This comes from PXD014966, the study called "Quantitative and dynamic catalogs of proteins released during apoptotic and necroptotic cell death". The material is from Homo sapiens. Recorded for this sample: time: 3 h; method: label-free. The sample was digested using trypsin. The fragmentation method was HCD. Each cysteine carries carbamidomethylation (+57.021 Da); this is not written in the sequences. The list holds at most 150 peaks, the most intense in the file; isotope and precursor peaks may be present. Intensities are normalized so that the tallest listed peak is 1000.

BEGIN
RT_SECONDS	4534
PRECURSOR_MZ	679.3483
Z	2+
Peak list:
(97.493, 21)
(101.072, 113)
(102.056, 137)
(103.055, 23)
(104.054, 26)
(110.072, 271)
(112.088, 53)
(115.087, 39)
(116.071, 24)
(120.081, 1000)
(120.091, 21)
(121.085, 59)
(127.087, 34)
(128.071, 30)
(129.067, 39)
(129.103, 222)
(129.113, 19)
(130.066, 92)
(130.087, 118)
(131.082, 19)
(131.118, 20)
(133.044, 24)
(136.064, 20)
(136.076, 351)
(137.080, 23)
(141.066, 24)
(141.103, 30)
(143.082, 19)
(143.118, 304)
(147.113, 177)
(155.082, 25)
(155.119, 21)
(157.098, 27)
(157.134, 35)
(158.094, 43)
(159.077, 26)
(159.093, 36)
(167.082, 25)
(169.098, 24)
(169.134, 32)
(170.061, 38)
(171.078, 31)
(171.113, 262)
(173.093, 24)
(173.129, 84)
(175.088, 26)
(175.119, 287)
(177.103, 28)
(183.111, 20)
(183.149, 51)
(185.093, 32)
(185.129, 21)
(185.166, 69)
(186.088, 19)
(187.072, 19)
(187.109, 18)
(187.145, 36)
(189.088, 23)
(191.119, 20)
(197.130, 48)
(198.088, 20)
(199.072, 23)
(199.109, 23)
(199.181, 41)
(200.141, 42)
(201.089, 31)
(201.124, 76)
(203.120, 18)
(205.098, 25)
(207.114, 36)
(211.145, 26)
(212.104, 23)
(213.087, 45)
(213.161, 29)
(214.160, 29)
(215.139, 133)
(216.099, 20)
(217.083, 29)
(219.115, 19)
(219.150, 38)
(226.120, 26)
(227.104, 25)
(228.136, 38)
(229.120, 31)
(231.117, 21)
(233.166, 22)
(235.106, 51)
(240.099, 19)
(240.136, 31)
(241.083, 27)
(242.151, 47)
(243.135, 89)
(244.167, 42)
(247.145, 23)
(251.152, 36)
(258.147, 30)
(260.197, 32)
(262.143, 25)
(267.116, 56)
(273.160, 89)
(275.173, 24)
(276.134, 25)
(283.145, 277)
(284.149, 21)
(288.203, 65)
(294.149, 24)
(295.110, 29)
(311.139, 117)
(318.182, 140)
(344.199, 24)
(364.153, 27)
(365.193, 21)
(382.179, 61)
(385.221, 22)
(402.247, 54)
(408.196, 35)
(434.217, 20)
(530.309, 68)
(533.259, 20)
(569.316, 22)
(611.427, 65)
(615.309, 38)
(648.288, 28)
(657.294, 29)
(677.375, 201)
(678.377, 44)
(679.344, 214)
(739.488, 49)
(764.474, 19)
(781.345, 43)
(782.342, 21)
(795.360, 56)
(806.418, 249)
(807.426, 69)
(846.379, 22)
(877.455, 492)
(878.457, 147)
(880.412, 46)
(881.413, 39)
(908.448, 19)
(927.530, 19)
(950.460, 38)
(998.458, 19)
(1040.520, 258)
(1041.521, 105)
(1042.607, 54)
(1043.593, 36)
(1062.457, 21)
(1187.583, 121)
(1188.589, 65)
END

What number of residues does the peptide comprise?
It contains 11 residues.

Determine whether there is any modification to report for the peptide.
No modifications to list.

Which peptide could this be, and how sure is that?
AVFYAEFQNIR (prob. 0.99)

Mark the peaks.
175.119 y(1), 288.203 y(2), 402.247 y(3), 530.309 y(4), 677.375 y(5), 806.418 y(6), 877.455 y(7), 1040.520 y(8), 1187.583 y(9), 171.113 b(2), 318.182 b(3), 158.094 y(1)-NH3, 385.221 y(3)-NH3, 143.118 a(2), 173.093 AE-CO internal, 200.141 NI-CO internal, 201.089 AE internal, 219.150 VF-CO internal, 228.136 NI internal, 247.145 VF internal, 276.134 FQ internal, 283.145 FY-CO internal, 311.139 FY internal, 364.153 YAE internal, 382.179 FYA internal, 101.072 Q immonium, 102.056 E immonium, 112.088 R-NH3 immonium, 120.081 F immonium, 129.113 R immonium, 136.076 Y immonium, 121.085 F immonium 13C, 137.080 Y immonium 13C, 284.149 FY-CO internal 13C, 678.377 y(5) 13C, 807.426 y(6) 13C, 878.457 y(7) 13C, 1041.521 y(8) 13C, 1188.589 y(9) 13C

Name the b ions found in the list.
b2 and b3.